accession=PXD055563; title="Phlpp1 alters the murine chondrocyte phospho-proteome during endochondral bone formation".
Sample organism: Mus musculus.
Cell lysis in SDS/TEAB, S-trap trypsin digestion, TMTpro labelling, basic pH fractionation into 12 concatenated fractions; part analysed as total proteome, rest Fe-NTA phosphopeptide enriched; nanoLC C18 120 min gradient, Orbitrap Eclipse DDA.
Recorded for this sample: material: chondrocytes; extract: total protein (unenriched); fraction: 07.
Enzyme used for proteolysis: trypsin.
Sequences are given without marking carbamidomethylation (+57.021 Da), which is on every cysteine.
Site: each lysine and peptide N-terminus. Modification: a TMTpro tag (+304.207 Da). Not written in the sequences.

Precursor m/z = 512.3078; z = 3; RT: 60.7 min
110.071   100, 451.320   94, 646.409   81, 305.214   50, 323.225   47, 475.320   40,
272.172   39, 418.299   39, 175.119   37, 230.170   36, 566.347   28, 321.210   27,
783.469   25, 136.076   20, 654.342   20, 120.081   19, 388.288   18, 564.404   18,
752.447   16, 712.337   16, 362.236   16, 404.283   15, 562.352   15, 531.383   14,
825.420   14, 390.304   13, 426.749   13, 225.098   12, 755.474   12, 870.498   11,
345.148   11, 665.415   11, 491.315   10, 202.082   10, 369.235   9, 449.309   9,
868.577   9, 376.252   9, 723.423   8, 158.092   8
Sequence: ILN[+0.9840]HSVDK
Assignment confidence: high
Alternatives: none close
Modified residues: deamidation on N3
Elemental formula: C56[13C]14H117N13[15N]4O20
Monoisotopic mass: 1533.9012 Da
Intensity explained: 52%
Protein's organism: Mus musculus
Residues the ladder does not order: none
What each peak is: 110.071 immonium H, 225.098 internal HS, 305.214 tag ion, 390.304 a1, 418.299 b1, 426.749 b5-H2O 2+, 451.320 y1, 531.383 b2, 566.347 y2, 646.409 b3, 665.415 y3, 752.447 y4, 755.474 a4, 783.469 b4, 870.498 b5